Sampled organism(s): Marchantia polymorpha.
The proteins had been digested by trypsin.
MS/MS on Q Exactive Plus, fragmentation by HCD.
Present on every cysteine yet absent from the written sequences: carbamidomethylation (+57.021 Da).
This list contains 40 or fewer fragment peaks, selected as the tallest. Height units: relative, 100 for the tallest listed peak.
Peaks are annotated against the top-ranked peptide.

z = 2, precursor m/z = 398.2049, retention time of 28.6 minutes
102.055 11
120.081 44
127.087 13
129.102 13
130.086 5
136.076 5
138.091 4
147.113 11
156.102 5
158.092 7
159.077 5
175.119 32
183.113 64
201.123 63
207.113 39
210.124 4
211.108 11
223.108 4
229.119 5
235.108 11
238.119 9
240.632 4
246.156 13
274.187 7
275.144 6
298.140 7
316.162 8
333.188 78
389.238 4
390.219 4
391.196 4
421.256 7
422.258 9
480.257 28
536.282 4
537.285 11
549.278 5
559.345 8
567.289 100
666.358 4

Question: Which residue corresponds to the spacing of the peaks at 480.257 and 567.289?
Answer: The separation is 87.032, consistent with serine (S) at residue mass 87.032.

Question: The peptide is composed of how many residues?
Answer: It contains 7 residues.

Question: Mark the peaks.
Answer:
a1	102.055
immonium F	120.081
y1-NH3	158.092
int. SA	159.077
y1	175.119
a2	201.123
int. SF-CO	207.113
b2-H2O	211.108
b2	229.119
int. SF	235.108
y4 2+	240.632
y2	246.156
y5-H2O 2+	275.144
b3-H2O	298.140
y3-NH3	316.162
y3	333.188
y4	480.257
y5-H2O	549.278
y5	567.289
y6	666.358

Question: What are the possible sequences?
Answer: EVSFSAR - secure

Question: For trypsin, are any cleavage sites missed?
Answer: No site was missed.

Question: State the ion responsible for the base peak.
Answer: m/z 567.289, ion y5, the last 5 residues (SFSAR), charge 1+.

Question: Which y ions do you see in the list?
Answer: y1, y2, y3, y4, y5 and y6.